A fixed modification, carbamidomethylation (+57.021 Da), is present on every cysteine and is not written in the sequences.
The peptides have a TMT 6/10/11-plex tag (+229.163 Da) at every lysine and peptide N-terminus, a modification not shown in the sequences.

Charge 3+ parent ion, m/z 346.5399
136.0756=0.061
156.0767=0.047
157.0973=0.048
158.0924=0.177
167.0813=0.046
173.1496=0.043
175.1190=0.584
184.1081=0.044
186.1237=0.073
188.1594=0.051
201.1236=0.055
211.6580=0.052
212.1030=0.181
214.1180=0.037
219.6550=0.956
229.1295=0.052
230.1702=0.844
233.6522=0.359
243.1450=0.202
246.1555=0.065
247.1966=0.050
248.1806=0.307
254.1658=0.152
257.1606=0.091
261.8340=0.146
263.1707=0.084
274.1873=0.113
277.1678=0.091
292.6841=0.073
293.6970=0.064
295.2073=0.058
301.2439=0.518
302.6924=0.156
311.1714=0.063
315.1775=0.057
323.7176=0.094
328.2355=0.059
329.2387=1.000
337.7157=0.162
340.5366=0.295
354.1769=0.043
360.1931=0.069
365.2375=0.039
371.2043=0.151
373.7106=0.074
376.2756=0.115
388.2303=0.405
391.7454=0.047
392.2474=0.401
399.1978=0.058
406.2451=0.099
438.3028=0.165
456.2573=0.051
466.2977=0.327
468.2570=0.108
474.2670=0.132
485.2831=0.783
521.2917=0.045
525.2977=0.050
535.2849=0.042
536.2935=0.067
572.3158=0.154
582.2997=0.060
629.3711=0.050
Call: VHSPNVR - very strong
Calculated monoisotopic mass: 1036.5981 Da | Intensity explained: 61% | Cleavages seen: 6 of 6 | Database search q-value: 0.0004 | Observed mass: 1036.598 Da | Order taken from the database: none
Peaks accounted for:
136.0756=0.061 none
156.0767=0.047 none
157.0973=0.048 none
158.0924=0.177 y1-NH3
167.0813=0.046 none
173.1496=0.043 none
175.1190=0.584 y1
184.1081=0.044 int(PN-CO)
186.1237=0.073 int(NV-CO)
188.1594=0.051 none
201.1236=0.055 none
211.6580=0.052 none
212.1030=0.181 int(PN)
214.1180=0.037 int(NV)
219.6550=0.956 none
229.1295=0.052 none
230.1702=0.844 cleaved tag
233.6522=0.359 b2++
243.1450=0.202 y4++
246.1555=0.065 none
247.1966=0.050 none
248.1806=0.307 none
254.1658=0.152 none
257.1606=0.091 y2-NH3
261.8340=0.146 none
263.1707=0.084 none
274.1873=0.113 y2
277.1678=0.091 b3++
292.6841=0.073 none
293.6970=0.064 none
295.2073=0.058 none
301.2439=0.518 a1
302.6924=0.156 none
311.1714=0.063 int(PNV)
315.1775=0.057 none
323.7176=0.094 none
328.2355=0.059 none
329.2387=1.000 b1
337.7157=0.162 none
340.5366=0.295 prec-H2O+++
354.1769=0.043 none
360.1931=0.069 none
365.2375=0.039 none
371.2043=0.151 y3-NH3
373.7106=0.074 b5-H2O++
376.2756=0.115 none
388.2303=0.405 y3
391.7454=0.047 none
392.2474=0.401 none
399.1978=0.058 none
406.2451=0.099 none
438.3028=0.165 a2
456.2573=0.051 none
466.2977=0.327 b2
468.2570=0.108 y4-NH3
474.2670=0.132 none
485.2831=0.783 y4
521.2917=0.045 none
525.2977=0.050 none
535.2849=0.042 none
536.2935=0.067 none
572.3158=0.154 y5
582.2997=0.060 none
629.3711=0.050 none

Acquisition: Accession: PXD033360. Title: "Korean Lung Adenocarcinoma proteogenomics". Sample origin: Homo sapiens. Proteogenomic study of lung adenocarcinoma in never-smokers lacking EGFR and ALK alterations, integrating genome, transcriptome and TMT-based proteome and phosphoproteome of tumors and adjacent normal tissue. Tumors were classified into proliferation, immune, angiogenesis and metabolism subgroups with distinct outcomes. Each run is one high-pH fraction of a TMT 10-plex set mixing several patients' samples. Conditions of this sample: material: lung tissue; clinical group: never-smoker lung adenocarcinoma without EGFR or ALK alteration; extract: tryptic peptides, high-pH reversed-phase fraction, global proteome; fraction: 14. The protease used was trypsin. Acquisition details: instrument Q Exactive, fragmentation HCD.